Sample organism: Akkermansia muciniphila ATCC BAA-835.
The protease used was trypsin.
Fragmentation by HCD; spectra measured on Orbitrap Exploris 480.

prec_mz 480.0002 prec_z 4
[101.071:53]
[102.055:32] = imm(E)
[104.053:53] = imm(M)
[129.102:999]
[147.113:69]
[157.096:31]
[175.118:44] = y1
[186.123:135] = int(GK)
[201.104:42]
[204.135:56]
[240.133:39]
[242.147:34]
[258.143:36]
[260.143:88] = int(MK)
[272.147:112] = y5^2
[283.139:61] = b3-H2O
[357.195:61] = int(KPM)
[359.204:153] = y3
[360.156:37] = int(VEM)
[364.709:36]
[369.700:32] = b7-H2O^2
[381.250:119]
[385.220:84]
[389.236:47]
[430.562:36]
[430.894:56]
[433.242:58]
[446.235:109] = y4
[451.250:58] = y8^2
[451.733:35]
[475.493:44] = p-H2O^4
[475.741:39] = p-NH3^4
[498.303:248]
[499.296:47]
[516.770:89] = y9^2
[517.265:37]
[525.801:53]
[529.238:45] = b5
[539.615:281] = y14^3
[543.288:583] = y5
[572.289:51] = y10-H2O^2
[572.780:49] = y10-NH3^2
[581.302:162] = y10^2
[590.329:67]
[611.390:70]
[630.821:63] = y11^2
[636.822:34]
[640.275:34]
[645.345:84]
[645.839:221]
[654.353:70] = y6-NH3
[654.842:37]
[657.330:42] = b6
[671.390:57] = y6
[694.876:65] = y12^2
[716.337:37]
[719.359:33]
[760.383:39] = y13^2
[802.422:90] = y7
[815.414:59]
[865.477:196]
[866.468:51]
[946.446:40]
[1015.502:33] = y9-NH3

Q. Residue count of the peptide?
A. The peptide is 17 residues long.

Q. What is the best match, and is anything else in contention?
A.
1. DGKPMKVEMVMKPSPSR	99%

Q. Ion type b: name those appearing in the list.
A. b5 and b6.